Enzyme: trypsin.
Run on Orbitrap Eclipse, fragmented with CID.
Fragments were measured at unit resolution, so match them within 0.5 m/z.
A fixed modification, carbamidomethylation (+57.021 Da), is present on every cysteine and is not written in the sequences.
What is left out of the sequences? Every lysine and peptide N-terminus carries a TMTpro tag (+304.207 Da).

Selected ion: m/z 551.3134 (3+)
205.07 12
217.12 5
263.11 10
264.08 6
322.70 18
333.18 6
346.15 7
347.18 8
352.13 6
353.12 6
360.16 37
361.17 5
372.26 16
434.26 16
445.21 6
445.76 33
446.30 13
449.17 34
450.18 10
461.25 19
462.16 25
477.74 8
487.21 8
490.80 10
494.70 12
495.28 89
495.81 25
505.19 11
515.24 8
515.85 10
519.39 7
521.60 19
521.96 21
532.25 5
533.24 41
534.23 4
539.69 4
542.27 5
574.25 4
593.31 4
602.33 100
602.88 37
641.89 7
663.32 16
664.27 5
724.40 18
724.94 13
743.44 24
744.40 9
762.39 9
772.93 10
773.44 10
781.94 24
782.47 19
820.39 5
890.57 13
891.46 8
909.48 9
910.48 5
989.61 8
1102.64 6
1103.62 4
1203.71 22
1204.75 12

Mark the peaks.
y2 +DA at 205.07 | y3 +F at 352.13 | y4 +P at 449.17 | y6 +LT at 663.32 | y7 +V at 762.39 | y8 +F at 909.48 | b1 +E at 434.26 | b3^2 +IP at 322.70 | b4 +V at 743.44 | b4^2 at 372.26 | b5 +F at 890.57 | b5^2 at 445.76 | b6 +V at 989.61 | b6^2 at 495.28 | b7 +L at 1102.64 | b8 +T at 1203.71 | b8^2 at 602.33 | b10^2 +PF at 724.40 | b11^2 +D at 781.94 | y5-18 at 532.25 | y5-17 at 533.24 | b8-18^2 at 593.31 | b9-18^2 at 641.89 | b11-18^2 at 772.93 | a2 at 519.39 | y4+i at 450.18 | y5-17+i at 534.23 | y6+i at 664.27 | b4+i at 744.40 | y8+i at 910.48 | b7+i at 1103.62 | b8+i at 1204.75

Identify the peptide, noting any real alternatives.
* EIPVFVLTPFDA [firm]

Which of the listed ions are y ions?
y2, y3, y4, y6, y7 and y8.

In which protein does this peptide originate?
AclJ (KY5_0451, A0A291Q168), residues 135 to 146.

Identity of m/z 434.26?
m/z 434.26, ion b1, the first residue (E), charge 1+.

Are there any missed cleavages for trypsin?
Zero.